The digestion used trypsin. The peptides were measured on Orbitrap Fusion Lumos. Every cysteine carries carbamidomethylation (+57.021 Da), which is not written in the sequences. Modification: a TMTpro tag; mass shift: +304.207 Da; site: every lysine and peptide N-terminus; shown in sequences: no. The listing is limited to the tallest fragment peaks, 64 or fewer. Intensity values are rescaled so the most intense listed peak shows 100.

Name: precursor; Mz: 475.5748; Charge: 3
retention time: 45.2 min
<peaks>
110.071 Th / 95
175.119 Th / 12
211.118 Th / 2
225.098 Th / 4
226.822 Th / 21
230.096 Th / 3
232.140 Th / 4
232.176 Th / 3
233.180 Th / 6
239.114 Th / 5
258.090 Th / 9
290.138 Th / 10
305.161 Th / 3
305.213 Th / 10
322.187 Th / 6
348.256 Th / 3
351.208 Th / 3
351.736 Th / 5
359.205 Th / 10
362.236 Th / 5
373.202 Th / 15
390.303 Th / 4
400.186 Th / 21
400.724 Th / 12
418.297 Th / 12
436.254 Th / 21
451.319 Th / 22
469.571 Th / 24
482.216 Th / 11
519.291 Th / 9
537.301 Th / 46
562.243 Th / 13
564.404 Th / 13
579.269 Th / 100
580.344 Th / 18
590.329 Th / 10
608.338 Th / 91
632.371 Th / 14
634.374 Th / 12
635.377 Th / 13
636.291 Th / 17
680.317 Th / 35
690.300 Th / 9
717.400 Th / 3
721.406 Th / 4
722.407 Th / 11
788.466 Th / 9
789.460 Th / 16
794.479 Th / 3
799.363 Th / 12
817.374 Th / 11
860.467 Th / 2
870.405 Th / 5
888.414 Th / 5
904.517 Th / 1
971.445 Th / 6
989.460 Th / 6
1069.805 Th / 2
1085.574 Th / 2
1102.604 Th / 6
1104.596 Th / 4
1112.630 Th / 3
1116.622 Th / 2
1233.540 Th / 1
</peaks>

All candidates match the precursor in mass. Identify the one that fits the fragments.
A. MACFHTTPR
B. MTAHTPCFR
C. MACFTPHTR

(B)
b and y ions matched in the spectrum: 3 for A, 13 for B and 3 for C.

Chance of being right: 99%
Ions assigned:
175.119  y1
322.187  y2
482.216  y3
579.269  y4
290.138  y4++
680.317  y5
817.374  y6
888.414  y7
989.460  y8
436.254  b1
537.301  b2
608.338  b3
373.202  b4++
305.161  y2-NH3
562.243  y4-NH3
799.363  y6-H2O
400.186  y6-H2O++
870.405  y7-H2O
971.445  y8-H2O
519.291  b2-H2O
590.329  b3-H2O
580.344  a3
469.571  prec-H2O+++
211.118  int HT-CO
230.096  int PC-CO
239.114  int HT
258.090  int PC
110.071  imm(H)
305.213  cleaved tag